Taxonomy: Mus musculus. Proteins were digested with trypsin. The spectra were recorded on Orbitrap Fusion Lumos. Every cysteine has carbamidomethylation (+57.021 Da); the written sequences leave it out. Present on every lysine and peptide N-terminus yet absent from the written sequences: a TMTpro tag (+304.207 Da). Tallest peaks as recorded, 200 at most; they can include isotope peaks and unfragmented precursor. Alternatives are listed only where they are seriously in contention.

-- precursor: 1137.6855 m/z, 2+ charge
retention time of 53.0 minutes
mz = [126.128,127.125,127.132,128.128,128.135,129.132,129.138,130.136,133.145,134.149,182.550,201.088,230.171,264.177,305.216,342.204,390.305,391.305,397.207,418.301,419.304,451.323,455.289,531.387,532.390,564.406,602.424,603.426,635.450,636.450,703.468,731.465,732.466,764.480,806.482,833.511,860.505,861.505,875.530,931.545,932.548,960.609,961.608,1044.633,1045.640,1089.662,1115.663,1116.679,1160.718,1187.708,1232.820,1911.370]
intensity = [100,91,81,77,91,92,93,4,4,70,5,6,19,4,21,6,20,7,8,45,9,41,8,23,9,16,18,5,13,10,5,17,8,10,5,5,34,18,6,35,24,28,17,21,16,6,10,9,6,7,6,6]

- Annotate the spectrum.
  * 451.323 = y(1)
* 564.406 = y(2)
* 635.450 = y(3)
* 764.480 = y(4)
* 960.609 = y(6)
* 418.301 = b(1)
* 531.387 = b(2)
* 602.424 = b(3)
* 731.465 = b(4)
* 860.505 = b(5)
* 931.545 = b(6)
* 1044.633 = b(7)
* 1115.663 = b(8)
* 390.305 = a(1)
* 703.468 = a(4)
* 201.088 = internal AE
* 397.207 = internal APVE
* 305.216 = cleaved tag
* 126.128 = reporter
* 127.125 = reporter
* 127.132 = reporter
* 128.128 = reporter
* 128.135 = reporter
* 129.132 = reporter
* 129.138 = reporter
* 130.136 = reporter
* 133.145 = reporter
* 134.149 = reporter
* 391.305 = a(1) iso1
* 419.304 = b(1) iso1
* 532.390 = b(2) iso1
* 603.426 = b(3) iso1
* 636.450 = y(3) iso1
* 732.466 = b(4) iso1
* 861.505 = b(5) iso1
* 932.548 = b(6) iso1
* 961.608 = y(6) iso1
* 1045.640 = b(7) iso1

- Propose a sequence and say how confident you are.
  1. IIAEEAIAAGAPVEALK: 0.99

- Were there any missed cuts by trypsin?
  No missed cleavages.

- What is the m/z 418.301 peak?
  m/z 418.301 is identified as b(1), representing the first residue (I), charge 1+.

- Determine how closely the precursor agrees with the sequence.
  Computed m/z 1137.6819, giving +3.2 ppm error.

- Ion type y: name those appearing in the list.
  y1, y2, y3, y4 and y6.